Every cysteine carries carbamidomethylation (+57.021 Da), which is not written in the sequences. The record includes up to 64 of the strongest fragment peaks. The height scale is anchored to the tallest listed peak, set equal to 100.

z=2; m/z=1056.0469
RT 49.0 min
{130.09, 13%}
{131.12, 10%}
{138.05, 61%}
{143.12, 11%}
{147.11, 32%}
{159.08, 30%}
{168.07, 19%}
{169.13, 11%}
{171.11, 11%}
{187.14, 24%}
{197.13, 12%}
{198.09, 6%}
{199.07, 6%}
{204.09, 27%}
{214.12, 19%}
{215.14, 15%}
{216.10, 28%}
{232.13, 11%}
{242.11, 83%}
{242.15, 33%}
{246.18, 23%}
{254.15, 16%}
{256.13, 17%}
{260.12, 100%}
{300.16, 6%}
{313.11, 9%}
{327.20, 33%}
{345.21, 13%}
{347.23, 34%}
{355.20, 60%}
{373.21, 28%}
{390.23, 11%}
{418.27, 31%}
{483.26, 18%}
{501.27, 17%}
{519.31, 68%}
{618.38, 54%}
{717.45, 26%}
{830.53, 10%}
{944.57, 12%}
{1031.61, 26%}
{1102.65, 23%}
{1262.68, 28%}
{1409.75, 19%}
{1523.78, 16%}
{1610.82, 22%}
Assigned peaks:
147.11: y1 +K
246.18: y2 +V
347.23: y3 +T
418.27: y4 +A
519.31: y5 +T
618.38: y6 +V
717.45: y7 +V
830.53: y8 +L
944.57: y9 +N
1031.61: y10 +S
1102.65: y11 +A
1262.68: y12 +C
1409.75: y13 +F
1523.78: y14 +N
1610.82: y15 +S
159.08: b2 +TG
260.12: b3 +T
373.21: b4 +L
501.27: b5 +Q
130.09: y1-NH3
242.11: b3-H2O
355.20: b4-H2O
483.26: b5-H2O
232.13: a3
345.21: a4
187.14: int TL-CO
197.13: int TL-H2O
198.09: int QS-H2O
215.14: int TL
216.10: int QS
242.15: int LQ
327.20: int NLV
First choice: TGTLQSNFCASNLVVTATVK [0.99]
Mods: only the fixed ones
Chemical formula: C90H151N25O31S
Monoisotopic mass: 2110.0729 Da
Matched intensity: 80%
Bonds covered: 18 of 19
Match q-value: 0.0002
Organism: Equus caballus
Observed mass: 2110.079 Da
Residues whose order the peaks leave open: T1-G2

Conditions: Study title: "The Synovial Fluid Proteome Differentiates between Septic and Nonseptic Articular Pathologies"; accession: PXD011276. Source organism: Equus caballus. Sample details: material: synovial fluid; health: osteochondrosis; extract: ProteoMiner low-abundance protein enrichment, on-bead tryptic digest. The protease here was trypsin. Acquisition instrument: Q Exactive.